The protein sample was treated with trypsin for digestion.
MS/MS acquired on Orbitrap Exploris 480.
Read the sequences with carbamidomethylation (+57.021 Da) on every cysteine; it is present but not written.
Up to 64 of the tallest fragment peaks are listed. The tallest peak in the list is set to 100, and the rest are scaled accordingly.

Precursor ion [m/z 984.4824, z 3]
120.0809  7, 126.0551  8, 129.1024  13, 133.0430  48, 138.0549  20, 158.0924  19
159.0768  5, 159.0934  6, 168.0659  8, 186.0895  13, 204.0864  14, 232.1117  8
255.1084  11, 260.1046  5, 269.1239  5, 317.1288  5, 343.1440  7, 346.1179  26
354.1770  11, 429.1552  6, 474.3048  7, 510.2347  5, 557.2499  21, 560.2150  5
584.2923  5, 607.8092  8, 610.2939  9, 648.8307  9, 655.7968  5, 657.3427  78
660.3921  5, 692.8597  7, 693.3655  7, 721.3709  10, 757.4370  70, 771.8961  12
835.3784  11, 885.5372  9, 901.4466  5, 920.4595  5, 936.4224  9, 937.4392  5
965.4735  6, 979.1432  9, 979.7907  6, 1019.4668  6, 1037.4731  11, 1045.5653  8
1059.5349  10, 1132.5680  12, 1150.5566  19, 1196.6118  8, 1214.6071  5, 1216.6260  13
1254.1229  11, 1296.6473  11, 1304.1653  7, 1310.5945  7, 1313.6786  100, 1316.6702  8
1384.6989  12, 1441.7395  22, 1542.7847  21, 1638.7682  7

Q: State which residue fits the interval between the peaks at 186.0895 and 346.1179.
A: It works out to 160.0284, which fits cysteine (C) with carbamidomethylation (residue mass 160.0306).

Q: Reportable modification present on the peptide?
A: None.

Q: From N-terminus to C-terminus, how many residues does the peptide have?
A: 26 residues.

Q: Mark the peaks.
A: y4 at 474.30 | y6 at 757.44 | y7 at 885.54 | y8 at 1045.57 | y10 at 1216.63 | y11 at 1313.68 | y11++ at 657.34 | y12++ at 692.86 | y13 at 1441.74 | y13++ at 721.37 | y14 at 1542.78 | y14++ at 771.90 | y16++ at 901.45 | y20++ at 1132.57 | y21++ at 1196.61 | y22++ at 1254.12 | b2 at 186.09 | b3 at 346.12 | b5 at 560.22 | b7 at 835.38 | b8 at 936.42 | b9 at 1037.47 | b10 at 1150.56 | b11 at 1310.59 | b11++ at 655.80 | b15 at 1638.77 | y11-NH3 at 1296.65 | y11-NH3++ at 648.83 | b9-H2O at 1019.47 | b9-H2O++ at 510.23 | a2 at 158.09 | int. TG at 159.08 | int. CV-CO at 232.11 | int. CV at 260.10 | int. PGN at 269.12 | int. PGNC at 429.16 | int. PGNCK at 557.25 | immonium F at 120.08 | immonium C(cam) at 133.04 | immonium W at 159.09 | y12++ iso1 at 693.37

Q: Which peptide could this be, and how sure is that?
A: NACVDKFTTLCVTGAPGNCKPWSLRV 99%

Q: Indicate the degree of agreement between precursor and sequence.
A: Using the theoretical m/z of 984.4823, one obtains an error of +0.1 ppm.

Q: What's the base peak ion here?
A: At m/z 1313.6786 the ion is y11, which denotes the last 11 residues (PGNCKPWSLRV), charge 1+.

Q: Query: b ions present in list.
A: b2, b3, b5, b7, b8, b9, b10, b11 and b15.